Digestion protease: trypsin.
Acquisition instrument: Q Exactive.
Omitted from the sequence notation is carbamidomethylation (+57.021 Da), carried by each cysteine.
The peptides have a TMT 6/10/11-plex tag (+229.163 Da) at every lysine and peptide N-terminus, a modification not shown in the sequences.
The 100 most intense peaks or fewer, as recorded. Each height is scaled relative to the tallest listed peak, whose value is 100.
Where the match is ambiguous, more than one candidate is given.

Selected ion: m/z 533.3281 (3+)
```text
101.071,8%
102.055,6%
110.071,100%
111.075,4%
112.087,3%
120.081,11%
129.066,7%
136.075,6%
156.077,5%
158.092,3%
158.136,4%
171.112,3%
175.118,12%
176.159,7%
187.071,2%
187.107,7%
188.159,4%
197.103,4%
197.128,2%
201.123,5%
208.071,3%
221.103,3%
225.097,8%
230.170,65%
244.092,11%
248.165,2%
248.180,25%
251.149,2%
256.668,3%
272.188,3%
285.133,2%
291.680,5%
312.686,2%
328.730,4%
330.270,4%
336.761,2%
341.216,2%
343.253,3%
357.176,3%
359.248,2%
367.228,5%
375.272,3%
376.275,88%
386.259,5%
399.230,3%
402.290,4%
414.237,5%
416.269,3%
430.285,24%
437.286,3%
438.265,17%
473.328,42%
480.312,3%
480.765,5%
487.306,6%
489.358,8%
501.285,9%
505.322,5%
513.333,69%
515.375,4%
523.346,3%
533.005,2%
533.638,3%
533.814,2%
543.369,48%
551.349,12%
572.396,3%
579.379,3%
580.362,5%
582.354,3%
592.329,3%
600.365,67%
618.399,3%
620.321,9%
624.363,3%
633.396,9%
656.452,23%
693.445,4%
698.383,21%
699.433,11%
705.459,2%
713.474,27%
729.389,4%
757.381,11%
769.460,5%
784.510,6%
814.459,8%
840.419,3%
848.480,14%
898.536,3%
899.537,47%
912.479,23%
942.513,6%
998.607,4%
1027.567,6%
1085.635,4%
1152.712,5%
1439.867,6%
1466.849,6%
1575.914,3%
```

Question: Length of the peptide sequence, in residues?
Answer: Peptide length = 11 residues.

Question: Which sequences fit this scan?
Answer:
1. SILLGADVSHK - 0.99

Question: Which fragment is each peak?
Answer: 376.275 -> y1 | 513.333 -> y2 | 600.365 -> y3 | 699.433 -> y4 | 814.459 -> y5 | 942.513 -> y7 | 430.285 -> b2 | 543.369 -> b3 | 656.452 -> b4 | 713.474 -> b5 | 784.510 -> b6 | 899.537 -> b7 | 998.607 -> b8 | 1085.635 -> b9 | 359.248 -> y1-NH3 | 582.354 -> y3-H2O | 291.680 -> y3-H2O++ | 341.216 -> y4-H2O++ | 402.290 -> a2 | 515.375 -> a3 | 101.071 -> int(GA-CO) | 129.066 -> int(GA) | 171.112 -> int(LG) | 187.071 -> int(AD) | 187.107 -> int(VS) | 197.103 -> int(SH-CO) | 225.097 -> int(SH) | 244.092 -> int(GAD) | 357.176 -> int(LGAD) | 110.071 -> imm. H | 230.170 -> tag ion | 111.075 -> imm. H isotope

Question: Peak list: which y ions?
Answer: y1, y2, y3, y4, y5 and y7.